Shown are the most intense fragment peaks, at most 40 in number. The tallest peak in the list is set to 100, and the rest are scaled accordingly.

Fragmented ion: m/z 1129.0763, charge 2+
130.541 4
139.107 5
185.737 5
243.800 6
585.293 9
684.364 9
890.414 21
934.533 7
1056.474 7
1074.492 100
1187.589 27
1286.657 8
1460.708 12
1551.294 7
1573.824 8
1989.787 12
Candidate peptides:
* AEAALEVLSSVIPSPTATDEEK (90%)
PTMs: none
Elemental formula: C97H161N23O38
Error: +0.3 ppm
Cleavages seen: 7 of 21
Neutral mass: 2256.138 Da
Labelled peaks: 585.293: b6, 684.364: b7, 890.414: y8, 1056.474: y10-H2O, 1074.492: y10, 1187.589: y11, 1286.657: y12, 1460.708: y14, 1573.824: y15

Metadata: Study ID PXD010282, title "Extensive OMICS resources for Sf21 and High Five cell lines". The study covers Spodoptera frugiperda and Trichoplusia ni. The sample: strain: High Five; material: cells; extract: tryptic peptides, high pH reversed-phase prefractionated; method: MaxQuant Andromeda peak list, HCD FTMS. For digestion, trypsin was used. Where isotope peaks gave a fragment's charge, it was converted to its singly charged m/z.